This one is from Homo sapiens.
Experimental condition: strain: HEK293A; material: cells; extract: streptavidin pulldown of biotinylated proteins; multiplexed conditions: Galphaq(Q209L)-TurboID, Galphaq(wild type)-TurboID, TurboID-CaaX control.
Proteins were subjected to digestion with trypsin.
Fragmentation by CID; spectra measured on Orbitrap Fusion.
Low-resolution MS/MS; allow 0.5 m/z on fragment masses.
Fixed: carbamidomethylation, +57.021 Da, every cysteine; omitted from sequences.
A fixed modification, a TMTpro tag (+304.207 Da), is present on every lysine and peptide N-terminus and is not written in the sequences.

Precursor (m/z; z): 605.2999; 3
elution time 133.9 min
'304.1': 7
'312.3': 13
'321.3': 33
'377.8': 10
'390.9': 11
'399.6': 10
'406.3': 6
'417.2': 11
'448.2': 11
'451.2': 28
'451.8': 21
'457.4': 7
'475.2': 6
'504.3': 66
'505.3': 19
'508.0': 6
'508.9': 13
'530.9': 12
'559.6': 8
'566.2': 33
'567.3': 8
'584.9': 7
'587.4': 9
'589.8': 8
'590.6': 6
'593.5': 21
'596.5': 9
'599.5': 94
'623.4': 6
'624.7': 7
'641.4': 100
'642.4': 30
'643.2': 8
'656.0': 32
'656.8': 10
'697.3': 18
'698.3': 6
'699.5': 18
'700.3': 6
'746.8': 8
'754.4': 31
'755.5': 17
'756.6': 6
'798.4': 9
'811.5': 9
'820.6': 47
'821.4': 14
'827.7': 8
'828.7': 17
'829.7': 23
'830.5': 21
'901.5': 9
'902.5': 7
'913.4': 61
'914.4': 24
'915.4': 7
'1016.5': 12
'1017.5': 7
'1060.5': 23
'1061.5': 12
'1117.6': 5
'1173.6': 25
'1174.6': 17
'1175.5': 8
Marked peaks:
y2 +ER: 304.1
y3 +L: 417.2
y4 +S: 504.3
y5 +H: 641.4
y5(2+): 321.3
y6 +L: 754.4
y6(2+): 377.8
y7 +F: 901.5
y7(2+): 451.2
y8 +D: 1016.5
y8(2+): 508.9
y9 +T: 1117.6
y9(2+): 559.6
y10(2+) +M: 624.7
b1 +T: 406.3
b2 +C: 566.2
b3 +M: 697.3
b4 +T: 798.4
b5 +D: 913.4
b6 +F: 1060.5
b6(2+): 530.9
b7 +L: 1173.6
b7(2+): 587.4
b8(2+) +H: 656.0
b9(2+) +S: 699.5
b11(2+) +LE: 820.6
y5-18: 623.4
b11-18(2+): 811.5
p-18(3+): 599.5
y4 M+1: 505.3
b2 M+1: 567.3
y5 M+1: 642.4
b3 M+1: 698.3
y6 M+1: 755.5
y7 M+1: 902.5
b5 M+1: 914.4
y8 M+1: 1017.5
b6 M+1: 1061.5
b7 M+1: 1174.6
First choice: TCMTDFLHSLER, 99%
Monoisotopic mass: 1812.8823 Da | Mass error: -2.5 ppm | Matched intensity: 77% | Species: Homo sapiens | Neutral mass: 1812.878 Da | Order not shown by the fragments: none